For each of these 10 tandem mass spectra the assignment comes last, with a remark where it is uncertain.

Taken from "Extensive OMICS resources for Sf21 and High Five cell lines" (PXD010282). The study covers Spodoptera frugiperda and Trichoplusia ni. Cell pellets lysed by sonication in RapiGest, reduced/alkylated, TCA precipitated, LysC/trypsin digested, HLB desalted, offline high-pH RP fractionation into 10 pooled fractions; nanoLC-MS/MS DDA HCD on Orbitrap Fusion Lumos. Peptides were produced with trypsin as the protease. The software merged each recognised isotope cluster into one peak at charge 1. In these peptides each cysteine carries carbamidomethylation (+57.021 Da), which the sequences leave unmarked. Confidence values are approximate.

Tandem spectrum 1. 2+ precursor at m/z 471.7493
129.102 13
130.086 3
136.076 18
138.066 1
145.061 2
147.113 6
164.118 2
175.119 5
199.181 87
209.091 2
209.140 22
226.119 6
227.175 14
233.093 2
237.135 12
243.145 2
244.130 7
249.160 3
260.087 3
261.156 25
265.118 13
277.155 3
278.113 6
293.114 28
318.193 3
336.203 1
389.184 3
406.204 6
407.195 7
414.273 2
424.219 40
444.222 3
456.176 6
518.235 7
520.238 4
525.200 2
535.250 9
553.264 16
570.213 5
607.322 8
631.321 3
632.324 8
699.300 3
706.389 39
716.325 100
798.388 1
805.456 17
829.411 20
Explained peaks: y1 = 147.11, y2 = 261.16, y3 = 424.22, y4 = 553.26, y5 = 716.33, y6 = 829.41, b2 = 227.18, y1-H2O = 129.10, y1-NH3 = 130.09, y2-H2O = 243.15, y2-NH3 = 244.13, y3-NH3 = 407.20, y4-H2O = 535.25, y5-NH3 = 699.30, y6-H2O 2+ = 406.20, a2 = 199.18, int IY-CO = 249.16, int YE-CO = 265.12, int IY = 277.16, int YN = 278.11, int YE = 293.11, int YEY = 456.18, Y immonium = 136.08
Peptide matches:
1. LIYEYNK - 99%
Modified residues: none | Formula: C45H67N9O13 | Explained intensity: 73% | Backbone bonds with an ion: 6 of 6

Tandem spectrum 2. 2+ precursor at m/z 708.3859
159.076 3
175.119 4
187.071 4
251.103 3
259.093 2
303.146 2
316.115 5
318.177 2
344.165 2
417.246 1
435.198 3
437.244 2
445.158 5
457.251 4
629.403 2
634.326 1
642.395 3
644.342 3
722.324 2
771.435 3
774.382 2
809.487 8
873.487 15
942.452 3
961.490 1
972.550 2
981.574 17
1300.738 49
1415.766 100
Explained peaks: y1 = 175.12, y6 = 642.40, y7 = 771.44, y9 = 981.57, y11 = 1300.74, b3 = 435.20, b6 = 774.38, a2 = 251.10, parent = 1415.77
Peptide matches:
1. DYRPIEVSPLAR - 55%
2. DYRPIEASPLVR - 35%
The fragments do not clearly separate these candidates.

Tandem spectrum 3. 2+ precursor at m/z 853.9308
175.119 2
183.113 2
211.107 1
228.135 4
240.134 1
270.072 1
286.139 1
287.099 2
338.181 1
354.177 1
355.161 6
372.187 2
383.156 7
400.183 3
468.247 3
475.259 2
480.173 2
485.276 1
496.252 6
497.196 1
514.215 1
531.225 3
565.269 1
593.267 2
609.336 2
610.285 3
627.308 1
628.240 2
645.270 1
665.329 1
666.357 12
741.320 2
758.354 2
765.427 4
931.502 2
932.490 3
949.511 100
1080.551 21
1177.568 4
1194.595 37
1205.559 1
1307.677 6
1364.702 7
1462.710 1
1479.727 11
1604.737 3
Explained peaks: nothing assigned
Peptide matches: unidentified

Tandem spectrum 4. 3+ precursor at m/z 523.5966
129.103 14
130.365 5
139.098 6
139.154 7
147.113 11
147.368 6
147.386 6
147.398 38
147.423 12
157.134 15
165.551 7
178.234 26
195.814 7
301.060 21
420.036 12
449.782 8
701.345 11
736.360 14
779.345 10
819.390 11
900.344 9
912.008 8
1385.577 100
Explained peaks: nothing assigned
Peptide matches: unassigned

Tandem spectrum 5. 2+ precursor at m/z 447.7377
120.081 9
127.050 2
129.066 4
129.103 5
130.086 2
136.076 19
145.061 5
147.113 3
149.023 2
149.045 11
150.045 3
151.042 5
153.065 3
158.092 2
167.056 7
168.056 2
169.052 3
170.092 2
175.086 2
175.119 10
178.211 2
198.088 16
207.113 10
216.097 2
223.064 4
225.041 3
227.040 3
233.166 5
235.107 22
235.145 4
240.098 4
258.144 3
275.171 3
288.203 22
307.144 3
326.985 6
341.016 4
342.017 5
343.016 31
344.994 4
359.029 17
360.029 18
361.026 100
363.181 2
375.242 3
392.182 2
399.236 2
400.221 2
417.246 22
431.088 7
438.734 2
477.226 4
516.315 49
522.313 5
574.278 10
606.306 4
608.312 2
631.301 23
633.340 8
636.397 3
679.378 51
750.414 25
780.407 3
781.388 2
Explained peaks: y1 = 175.12, y2 = 288.20, y3 = 417.25, y4 = 516.32, y5 = 679.38, y6 = 750.41, b2 = 145.06, b3 = 216.10, y1-NH3 = 158.09, y3-H2O = 399.24, y3-NH3 = 400.22, b2-H2O = 127.05, b3-H2O = 198.09, parent-H2O 2+ = 438.73, int YVE = 392.18, Y immonium = 136.08
Peptide matches:
1. GSAYVELR - 95%
Modified residues: none | Formula: C39H63N11O13 | Explained intensity: 38% | Backbone bonds with an ion: 6 of 7

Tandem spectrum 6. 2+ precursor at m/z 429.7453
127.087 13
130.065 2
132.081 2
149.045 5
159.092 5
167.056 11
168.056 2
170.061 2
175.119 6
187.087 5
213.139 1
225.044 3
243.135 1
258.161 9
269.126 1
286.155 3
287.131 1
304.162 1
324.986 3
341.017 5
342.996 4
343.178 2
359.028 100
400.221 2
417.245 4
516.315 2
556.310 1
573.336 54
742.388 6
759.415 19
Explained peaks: y1 = 175.12, y2 = 304.16, y3 = 417.25, y4 = 516.32, y5 = 573.34, y6 = 759.42, b2 = 286.16, b3 = 343.18, y3-NH3 = 400.22, y5-NH3 = 556.31, y6-NH3 = 742.39, a2 = 258.16, int LE = 243.14, W immonium = 159.09
Peptide matches:
1. VWGVLER - 98%
Modified residues: none | Formula: C40H63N11O10 | Explained intensity: 42% | Backbone bonds with an ion: 6 of 6

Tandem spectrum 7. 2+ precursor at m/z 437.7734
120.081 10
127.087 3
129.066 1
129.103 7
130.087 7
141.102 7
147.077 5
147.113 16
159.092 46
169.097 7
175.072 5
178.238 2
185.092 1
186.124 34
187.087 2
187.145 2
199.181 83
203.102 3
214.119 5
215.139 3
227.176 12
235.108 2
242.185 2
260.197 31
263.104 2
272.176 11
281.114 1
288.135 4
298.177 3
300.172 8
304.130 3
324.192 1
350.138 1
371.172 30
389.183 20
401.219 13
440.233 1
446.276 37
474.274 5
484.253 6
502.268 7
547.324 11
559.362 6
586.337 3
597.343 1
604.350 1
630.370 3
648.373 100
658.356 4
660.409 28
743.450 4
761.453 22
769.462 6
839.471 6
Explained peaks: y1 = 147.11, y2 = 260.20, y3 = 446.28, y4 = 547.32, y5 = 648.37, y6 = 761.45, b2 = 227.18, y1-H2O = 129.10, y1-NH3 = 130.09, y2-H2O = 242.19, y6-H2O = 743.45, b5-H2O = 597.34, a2 = 199.18, int TT-H2O = 185.09, int IT-CO = 187.15, int TT = 203.10, int IT = 215.14, int WL-CO = 272.18, int TW = 288.14, int WL = 300.17, int TTW-H2O = 371.17, int TTW = 389.18, int TWL = 401.22, int ITTW = 502.27, W immonium = 159.09
Peptide matches:
1. LITTWLK - 95%
Modified residues: none | Formula: C43H71N9O10 | Explained intensity: 75% | Backbone bonds with an ion: 6 of 6 | Organism: Trichoplusia ni

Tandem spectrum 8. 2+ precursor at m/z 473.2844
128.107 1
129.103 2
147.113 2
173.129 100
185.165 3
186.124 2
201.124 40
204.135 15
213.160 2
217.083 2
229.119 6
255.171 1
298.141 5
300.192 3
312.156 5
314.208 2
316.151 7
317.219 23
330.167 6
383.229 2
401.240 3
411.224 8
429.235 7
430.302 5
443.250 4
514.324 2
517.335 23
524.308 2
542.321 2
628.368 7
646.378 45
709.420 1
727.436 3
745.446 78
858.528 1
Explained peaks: y1 = 147.11, y2 = 204.14, y3 = 317.22, y4 = 430.30, y5 = 517.34, y6 = 646.38, y7 = 745.45, y8 = 858.53, b2 = 201.12, b3 = 300.19, b4 = 429.24, y1-H2O = 129.10, y2-H2O = 186.12, y6-H2O = 628.37, y7-H2O = 727.44, b4-H2O = 411.22, a2 = 173.13, a4 = 401.24, int LV-CO = 185.17, int LV = 213.16, int ES = 217.08, int VE = 229.12, int VES-H2O = 298.14, int ESI-H2O = 312.16, int SIL = 314.21, int VES = 316.15, int ESI = 330.17, int ESIL = 443.25
Peptide matches:
1. SLVESILGK - 99%
Modified residues: none | Formula: C42H76N10O14 | Explained intensity: 97% | Backbone bonds with an ion: 8 of 8 | Organism: Trichoplusia ni

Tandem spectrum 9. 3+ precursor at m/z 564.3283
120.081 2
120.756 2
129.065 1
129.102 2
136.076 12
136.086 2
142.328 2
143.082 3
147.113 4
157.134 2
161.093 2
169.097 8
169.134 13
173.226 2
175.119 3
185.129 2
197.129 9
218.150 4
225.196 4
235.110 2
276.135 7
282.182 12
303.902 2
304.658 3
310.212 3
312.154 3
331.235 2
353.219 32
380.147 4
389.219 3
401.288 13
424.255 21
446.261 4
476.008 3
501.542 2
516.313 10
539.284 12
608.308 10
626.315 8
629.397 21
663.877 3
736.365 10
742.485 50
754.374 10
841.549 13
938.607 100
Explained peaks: nothing assigned
Peptide matches: unidentified

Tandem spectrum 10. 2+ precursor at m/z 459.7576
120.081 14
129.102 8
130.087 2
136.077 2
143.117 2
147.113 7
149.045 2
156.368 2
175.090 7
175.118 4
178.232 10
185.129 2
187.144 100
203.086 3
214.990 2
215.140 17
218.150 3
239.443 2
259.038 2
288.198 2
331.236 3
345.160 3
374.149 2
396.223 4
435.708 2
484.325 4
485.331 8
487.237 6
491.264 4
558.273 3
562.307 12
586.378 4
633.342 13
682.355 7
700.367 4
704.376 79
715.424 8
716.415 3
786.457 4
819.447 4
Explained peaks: y1 = 147.11, y2 = 218.15, y3 = 331.24, y4 = 491.26, y5 = 562.31, y6 = 633.34, y7 = 704.38, b2 = 215.14, y1-H2O = 129.10, y1-NH3 = 130.09, a2 = 187.14, int IA = 185.13, int ACL = 345.16, int AAAC = 374.15
Peptide matches:
1. TIAAACLAK - 99%
Modified residues: only the fixed ones | Formula: C39H71N11O12S | Explained intensity: 69% | Backbone bonds with an ion: 7 of 8 | Organism: Trichoplusia ni